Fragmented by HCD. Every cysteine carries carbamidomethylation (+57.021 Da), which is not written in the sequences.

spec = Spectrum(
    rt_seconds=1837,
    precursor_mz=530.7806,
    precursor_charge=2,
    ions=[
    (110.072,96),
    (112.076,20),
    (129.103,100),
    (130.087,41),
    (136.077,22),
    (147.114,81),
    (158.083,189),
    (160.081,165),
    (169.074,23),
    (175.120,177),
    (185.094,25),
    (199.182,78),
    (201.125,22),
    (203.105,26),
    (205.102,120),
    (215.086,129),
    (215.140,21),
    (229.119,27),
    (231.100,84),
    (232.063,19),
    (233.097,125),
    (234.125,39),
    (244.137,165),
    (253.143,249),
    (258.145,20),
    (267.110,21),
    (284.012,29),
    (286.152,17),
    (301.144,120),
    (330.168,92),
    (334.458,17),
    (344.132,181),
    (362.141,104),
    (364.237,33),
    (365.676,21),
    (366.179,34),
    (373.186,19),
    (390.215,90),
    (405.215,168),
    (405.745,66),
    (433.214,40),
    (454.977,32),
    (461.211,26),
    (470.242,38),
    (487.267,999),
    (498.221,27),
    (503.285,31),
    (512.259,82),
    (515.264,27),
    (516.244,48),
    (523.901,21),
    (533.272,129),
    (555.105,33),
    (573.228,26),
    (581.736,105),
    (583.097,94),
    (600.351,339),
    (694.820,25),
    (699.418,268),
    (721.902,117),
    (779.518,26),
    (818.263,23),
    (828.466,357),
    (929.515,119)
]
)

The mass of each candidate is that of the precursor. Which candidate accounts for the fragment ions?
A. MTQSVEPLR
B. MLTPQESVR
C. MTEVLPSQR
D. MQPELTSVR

The answer is MTEVLPSQR, option C.

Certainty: very strong, 99%
Ions assigned: 175.12 [y1 +R] | 390.22 [y3 +SQ] | 487.27 [y4 +P] | 244.14 [y4(2+)] | 600.35 [y5 +L] | 699.42 [y6 +V] | 828.47 [y7 +E] | 929.52 [y8 +T] | 233.10 [b2 +MT] | 362.14 [b3 +E] | 461.21 [b4 +V] | 286.15 [y2-17] | 373.19 [y3-17] | 470.24 [y4-17] | 215.09 [b2-18] | 344.13 [b3-18] | 205.10 [a2] | 433.21 [a4] | 185.09 [internal-PS] | 201.13 [internal-EV-28] | 203.11 [internal-TE-28] | 229.12 [internal-EV] | 231.10 [internal-TE] | 330.17 [internal-TEV]